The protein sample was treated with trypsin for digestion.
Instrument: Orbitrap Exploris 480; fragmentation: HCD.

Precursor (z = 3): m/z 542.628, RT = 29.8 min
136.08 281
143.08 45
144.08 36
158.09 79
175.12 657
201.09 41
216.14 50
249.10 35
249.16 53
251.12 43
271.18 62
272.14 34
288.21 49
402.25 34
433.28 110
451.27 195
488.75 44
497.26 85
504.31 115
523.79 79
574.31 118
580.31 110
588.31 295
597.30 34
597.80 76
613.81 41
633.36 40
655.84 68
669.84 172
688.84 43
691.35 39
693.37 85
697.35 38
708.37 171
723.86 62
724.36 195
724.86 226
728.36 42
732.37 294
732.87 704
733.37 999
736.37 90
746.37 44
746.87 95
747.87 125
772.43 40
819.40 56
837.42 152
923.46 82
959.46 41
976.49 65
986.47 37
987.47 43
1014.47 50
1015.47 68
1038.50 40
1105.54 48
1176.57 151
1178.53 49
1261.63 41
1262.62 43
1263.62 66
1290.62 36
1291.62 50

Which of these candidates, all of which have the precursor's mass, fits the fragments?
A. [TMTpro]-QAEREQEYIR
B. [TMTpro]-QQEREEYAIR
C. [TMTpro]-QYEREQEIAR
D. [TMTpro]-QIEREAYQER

Choice A ([TMTpro]-QAEREQEYIR).

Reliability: almost certain, 99%
Fragment annotation: 136.08 = imm Y, 158.09 = y1-NH3, 175.12 = y1, 201.09 = int AE, 271.18 = y2-NH3, 288.21 = y2, 433.28 = b1, 451.27 = y3, 488.75 = y7-NH3++, 497.26 = y7++, 504.31 = b2, 523.79 = b6++, 580.31 = y4, 588.31 = b7++, 597.30 = y9++, 633.36 = b3, 669.84 = b8++, 691.35 = y5-NH3, 708.37 = y5, 772.43 = b4-NH3, 819.40 = y6-H2O, 837.42 = y6, 976.49 = y7-NH3, 1105.54 = y8-NH3, 1176.57 = y9-NH3
Likely interfering peptide: [TMTpro]-ERDTEYQLNR [z=3] - 402.25 = y3, 693.37 = y5, 923.46 = y7, 1038.50 = y8